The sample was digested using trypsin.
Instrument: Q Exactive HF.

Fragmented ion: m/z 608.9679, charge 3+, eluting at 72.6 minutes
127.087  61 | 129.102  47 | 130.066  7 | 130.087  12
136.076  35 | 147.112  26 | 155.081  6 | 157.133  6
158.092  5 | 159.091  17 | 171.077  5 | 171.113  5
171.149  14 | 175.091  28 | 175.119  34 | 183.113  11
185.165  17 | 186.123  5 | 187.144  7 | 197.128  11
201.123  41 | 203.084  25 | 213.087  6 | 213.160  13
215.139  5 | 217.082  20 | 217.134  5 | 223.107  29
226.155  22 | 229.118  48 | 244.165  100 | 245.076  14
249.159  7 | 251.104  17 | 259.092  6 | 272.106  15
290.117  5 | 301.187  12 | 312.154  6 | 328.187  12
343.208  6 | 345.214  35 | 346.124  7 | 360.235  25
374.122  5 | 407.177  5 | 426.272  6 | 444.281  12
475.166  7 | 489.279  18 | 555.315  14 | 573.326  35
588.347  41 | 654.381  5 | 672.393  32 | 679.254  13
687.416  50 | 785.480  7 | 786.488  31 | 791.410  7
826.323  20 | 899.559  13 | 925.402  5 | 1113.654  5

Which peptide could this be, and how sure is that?
AMSYITDEELVEVTPK
Confidence: confident

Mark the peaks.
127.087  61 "none" | 129.102  47 "y1-H2O" | 130.066  7 "none" | 130.087  12 "y1-NH3"
136.076  35 "imm(Y)" | 147.112  26 "y1" | 155.081  6 "none" | 157.133  6 "none"
158.092  5 "none" | 159.091  17 "none" | 171.077  5 "none" | 171.113  5 "none"
171.149  14 "none" | 175.091  28 "a2" | 175.119  34 "none" | 183.113  11 "none"
185.165  17 "none" | 186.123  5 "none" | 187.144  7 "none" | 197.128  11 "none"
201.123  41 "none" | 203.084  25 "b2" | 213.087  6 "none" | 213.160  13 "none"
215.139  5 "none" | 217.082  20 "none" | 217.134  5 "none" | 223.107  29 "none"
226.155  22 "y2-H2O" | 229.118  48 "none" | 244.165  100 "y2" | 245.076  14 "none"
249.159  7 "none" | 251.104  17 "none" | 259.092  6 "none" | 272.106  15 "b3-H2O"
290.117  5 "b3" | 301.187  12 "none" | 312.154  6 "none" | 328.187  12 "y3-NH3"
343.208  6 "none" | 345.214  35 "y3" | 346.124  7 "internal TDE" | 360.235  25 "none"
374.122  5 "internal DEE" | 407.177  5 "none" | 426.272  6 "y4-H2O" | 444.281  12 "y4"
475.166  7 "internal TDEE" | 489.279  18 "none" | 555.315  14 "y5-H2O" | 573.326  35 "y5"
588.347  41 "none" | 654.381  5 "y6-H2O" | 672.393  32 "y6" | 679.254  13 "none"
687.416  50 "none" | 785.480  7 "y7" | 786.488  31 "none" | 791.410  7 "none"
826.323  20 "none" | 899.559  13 "none" | 925.402  5 "none" | 1113.654  5 "none"

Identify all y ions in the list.
y1, y2, y3, y4, y5, y6 and y7.

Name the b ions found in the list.
b2 and b3.

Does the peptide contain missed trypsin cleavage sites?
No.

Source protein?
Large ribosomal subunit assembly factor BipA (bipA, A0A1I7NT25, Hyphomicrobium facile), residues 567 to 582 (other genes whose proteins hold it: 1).